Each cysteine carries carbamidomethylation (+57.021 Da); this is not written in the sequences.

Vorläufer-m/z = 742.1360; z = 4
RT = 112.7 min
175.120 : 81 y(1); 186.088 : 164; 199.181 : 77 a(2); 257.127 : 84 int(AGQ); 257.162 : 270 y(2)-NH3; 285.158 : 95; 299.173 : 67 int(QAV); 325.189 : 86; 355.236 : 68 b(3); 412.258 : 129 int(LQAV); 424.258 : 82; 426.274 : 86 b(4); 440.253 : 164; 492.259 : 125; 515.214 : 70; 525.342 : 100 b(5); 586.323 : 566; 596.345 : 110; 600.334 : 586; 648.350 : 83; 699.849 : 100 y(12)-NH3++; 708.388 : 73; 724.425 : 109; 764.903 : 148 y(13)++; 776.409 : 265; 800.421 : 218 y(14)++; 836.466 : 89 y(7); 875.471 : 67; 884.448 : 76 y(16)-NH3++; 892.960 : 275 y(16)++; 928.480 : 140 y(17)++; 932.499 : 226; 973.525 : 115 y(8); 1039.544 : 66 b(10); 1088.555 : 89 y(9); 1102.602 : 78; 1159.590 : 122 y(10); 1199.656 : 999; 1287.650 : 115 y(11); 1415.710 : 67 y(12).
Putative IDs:
1. ILQAVQAAEDAAGQALQQADHTW[Trp->Kynurenin]ATVVR (confidence 0.80)
Precursor neutral mass: 2964.515 Da

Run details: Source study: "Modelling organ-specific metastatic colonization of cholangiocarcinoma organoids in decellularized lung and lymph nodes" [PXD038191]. Taxonomy: Homo sapiens. Proteins were cut into peptides with trypsin. Data were collected with HCD fragmentation on Orbitrap Fusion Lumos.